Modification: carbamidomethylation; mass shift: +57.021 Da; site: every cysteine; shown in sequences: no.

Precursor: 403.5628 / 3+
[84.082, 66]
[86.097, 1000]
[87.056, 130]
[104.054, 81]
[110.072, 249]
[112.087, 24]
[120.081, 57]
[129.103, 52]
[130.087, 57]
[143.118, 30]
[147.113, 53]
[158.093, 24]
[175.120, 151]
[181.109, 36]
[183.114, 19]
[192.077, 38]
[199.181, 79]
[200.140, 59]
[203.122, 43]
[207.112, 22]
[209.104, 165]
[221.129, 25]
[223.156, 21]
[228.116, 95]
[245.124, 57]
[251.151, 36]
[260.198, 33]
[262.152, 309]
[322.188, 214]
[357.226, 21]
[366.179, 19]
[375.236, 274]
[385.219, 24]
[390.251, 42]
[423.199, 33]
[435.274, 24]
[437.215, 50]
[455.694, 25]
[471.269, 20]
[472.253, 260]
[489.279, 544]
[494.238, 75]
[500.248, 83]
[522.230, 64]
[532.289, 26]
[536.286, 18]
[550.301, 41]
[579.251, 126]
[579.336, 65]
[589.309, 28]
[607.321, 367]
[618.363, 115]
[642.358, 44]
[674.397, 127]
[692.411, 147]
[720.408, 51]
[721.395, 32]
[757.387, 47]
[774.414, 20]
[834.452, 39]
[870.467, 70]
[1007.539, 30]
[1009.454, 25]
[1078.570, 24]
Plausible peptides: {"IAHLDGLNLSR": "99%"}
Calculated mass: 1207.6673 Da; Mass error: -0.6 ppm; Bond coverage: 8 of 10; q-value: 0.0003; Order not shown by the fragments: I1-H3
Assigned peaks: 86.10: immonium L/I, 87.06: immonium N, 110.07: immonium H, 112.09: immonium R-NH3, 158.09: y1-NH3, 175.12: y1, 181.11: internal AH-CO, 209.10: internal AH, 223.16: internal HL-CO, 245.12: y2-NH3, 251.15: internal HL, 262.15: y2, 322.19: b3, 357.23: y3-H2O, 366.18: internal HLD, 375.24: y3, 423.20: internal HLDG, 435.27: b4, 437.22: internal AHLD, 471.27: y4-H2O, 472.25: y4-NH3, 489.28: y4, 532.29: b5-H2O, 550.30: b5, 589.31: b6-H2O, 607.32: b6, 642.36: y6-NH3, 692.41: a7, 720.41: b7, 757.39: y7-NH3, 774.41: y7, 834.45: b8, 870.47: y8-NH3, 1007.54: y9-NH3, 1078.57: y10-NH3

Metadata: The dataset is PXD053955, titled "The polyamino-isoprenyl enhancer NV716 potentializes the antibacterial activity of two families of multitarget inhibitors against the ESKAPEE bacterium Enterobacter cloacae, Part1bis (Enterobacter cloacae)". The sample was prepared from Enterobacter cloacae. Experimental condition: strain: ATCC 23355; material: cell lysate; extract: streptavidin enrichment of click-labelled proteins. Digestion protease: trypsin. The experiment used Q Exactive Plus as its mass spectrometer. These are deconvoluted peaks, so an ion of higher charge, the precursor included, can appear at its 1+ m/z.